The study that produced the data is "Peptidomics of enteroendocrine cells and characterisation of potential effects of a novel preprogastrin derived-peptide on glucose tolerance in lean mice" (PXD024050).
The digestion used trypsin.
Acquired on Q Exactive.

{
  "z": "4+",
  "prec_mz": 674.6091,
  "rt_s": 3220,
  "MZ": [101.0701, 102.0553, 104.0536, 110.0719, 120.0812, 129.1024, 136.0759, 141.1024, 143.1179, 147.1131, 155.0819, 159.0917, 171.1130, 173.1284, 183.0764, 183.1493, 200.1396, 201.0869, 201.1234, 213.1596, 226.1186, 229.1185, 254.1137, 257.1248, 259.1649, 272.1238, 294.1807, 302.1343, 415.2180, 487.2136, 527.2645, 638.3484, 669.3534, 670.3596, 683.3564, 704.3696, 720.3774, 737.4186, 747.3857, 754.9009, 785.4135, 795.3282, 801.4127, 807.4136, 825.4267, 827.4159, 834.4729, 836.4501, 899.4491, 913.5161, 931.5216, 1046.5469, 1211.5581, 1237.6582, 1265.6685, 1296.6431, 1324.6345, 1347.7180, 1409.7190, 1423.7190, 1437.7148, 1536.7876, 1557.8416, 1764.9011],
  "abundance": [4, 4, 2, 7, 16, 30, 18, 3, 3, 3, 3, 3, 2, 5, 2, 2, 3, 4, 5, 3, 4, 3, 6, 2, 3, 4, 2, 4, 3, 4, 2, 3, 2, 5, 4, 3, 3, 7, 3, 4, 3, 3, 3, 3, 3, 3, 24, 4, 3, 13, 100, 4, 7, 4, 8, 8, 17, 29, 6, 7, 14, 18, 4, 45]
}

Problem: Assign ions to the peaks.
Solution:
immonium Q 101.0701
immonium E 102.0553
immonium M 104.0536
immonium H 110.0719
immonium F 120.0812
y1-H2O 129.1024
y1 147.1131
b2-H2O 183.0764
int. AK 200.1396
b2 201.0869
int. LD-CO 201.1234
int. LV 213.1596
int. LD 229.1185
b3-H2O 254.1137
b3 272.1238
y2 294.1807
b6 487.2136
int. PPSDLK 638.3484
prec-NH3 4+ 670.3596
y6 737.4186
b23 3+ 801.4127
b16 2+ 825.4267
y7 834.4729
y8-H2O 913.5161
y8 931.5216
y9 1046.5469
b12 1211.5581
a13 1296.6431
b13 1324.6345
a14 1409.7190
b14 1437.7148
b15 1536.7876
b17 1764.9011

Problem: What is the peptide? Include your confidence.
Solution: (ac)-ASASGAMAKHEQILVLDPPSDLKFK
How sure: almost certain
Close rivals: nothing close